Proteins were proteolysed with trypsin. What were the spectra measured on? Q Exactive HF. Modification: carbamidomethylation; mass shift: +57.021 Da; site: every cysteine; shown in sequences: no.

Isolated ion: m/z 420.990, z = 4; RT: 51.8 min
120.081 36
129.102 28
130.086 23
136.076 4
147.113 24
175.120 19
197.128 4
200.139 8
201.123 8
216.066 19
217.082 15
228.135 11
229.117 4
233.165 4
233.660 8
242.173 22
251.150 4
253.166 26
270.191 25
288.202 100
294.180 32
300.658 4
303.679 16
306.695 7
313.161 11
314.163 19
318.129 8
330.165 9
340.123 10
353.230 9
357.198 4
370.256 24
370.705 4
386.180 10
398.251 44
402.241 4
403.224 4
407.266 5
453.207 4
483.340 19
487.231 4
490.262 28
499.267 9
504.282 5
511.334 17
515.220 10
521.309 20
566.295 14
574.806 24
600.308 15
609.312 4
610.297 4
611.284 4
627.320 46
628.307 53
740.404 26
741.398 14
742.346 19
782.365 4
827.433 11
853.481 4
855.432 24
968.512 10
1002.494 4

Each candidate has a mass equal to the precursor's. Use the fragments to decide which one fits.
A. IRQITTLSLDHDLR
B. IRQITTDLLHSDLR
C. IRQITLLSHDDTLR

Answer: B
How many b and y ions match? 10 for A, 14 for B and 8 for C.

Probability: 0.99
Labelled peaks: y1 (175.12) | y2 (288.20) | y3 (403.22) | y4 (490.26) | y5 (627.32) | y5 2+ (314.16) | y6 (740.40) | y6 2+ (370.71) | y7 (853.48) | y8 (968.51) | b2 (270.19) | b3 (398.25) | b4 (511.33) | b5 2+ (306.70) | y5-H2O (609.31) | y5-NH3 (610.30) | b2-NH3 (253.17) | a3 (370.26) | a4 (483.34) | int. DL-CO (201.12) | int. TD (217.08) | int. DL (229.12) | int. LH (251.15) | int. TTD (318.13) | int. TDL (330.17) | int. HSD (340.12) | int. LHSD (453.21)
Another precursor seems to contribute: LNRDELNLFK (3+, m/z 421.23): y1 (147.11) | b2 (228.14) | y2 (294.18) | y3 (407.27) | y4 (521.31) | b5 (628.31) | b7 (855.43)